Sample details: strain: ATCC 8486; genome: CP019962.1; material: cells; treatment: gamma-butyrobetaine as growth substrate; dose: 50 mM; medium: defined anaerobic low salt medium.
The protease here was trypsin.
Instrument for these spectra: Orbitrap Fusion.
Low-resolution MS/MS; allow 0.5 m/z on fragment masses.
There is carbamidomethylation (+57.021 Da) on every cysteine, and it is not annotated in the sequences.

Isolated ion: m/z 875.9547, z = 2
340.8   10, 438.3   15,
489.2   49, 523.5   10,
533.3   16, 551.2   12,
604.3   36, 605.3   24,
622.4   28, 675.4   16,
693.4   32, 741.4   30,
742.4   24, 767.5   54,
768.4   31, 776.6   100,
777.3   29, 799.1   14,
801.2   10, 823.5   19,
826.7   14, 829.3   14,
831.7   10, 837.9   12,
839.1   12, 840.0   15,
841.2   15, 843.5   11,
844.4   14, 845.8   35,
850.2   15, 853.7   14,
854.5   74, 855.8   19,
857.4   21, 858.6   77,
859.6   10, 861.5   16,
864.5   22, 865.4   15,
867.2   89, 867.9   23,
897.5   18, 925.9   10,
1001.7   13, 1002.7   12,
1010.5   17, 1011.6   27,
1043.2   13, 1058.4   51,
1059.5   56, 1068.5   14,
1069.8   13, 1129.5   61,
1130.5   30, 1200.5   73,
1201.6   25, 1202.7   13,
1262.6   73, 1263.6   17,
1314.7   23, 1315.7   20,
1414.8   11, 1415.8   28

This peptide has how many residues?
The peptide is 17 residues long.

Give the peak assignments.
mz,ion
438.3,b4
489.2,y5
533.3,b5-H2O
551.2,b5
604.3,y6
622.4,b6
675.4,b7-H2O
693.4,b7
741.4,y7
776.6,y15++
854.5,y8
867.2,parent-H2O++
897.5,b9
1001.7,y9
1010.5,b10
1058.4,y10
1129.5,y11
1130.5,y11 isotope
1200.5,y12
1201.6,y12 isotope
1262.6,b12
1263.6,b12 isotope
1414.8,y14

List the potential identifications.
AQHTLAAGFLHDGGSIR
Assignment confidence: 0.99

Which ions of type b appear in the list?
b4, b5, b6, b7, b9, b10 and b12.

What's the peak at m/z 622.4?
The ion observed at m/z 622.4 is b6. It represents the first 6 residues (AQHTLA), charge 1+.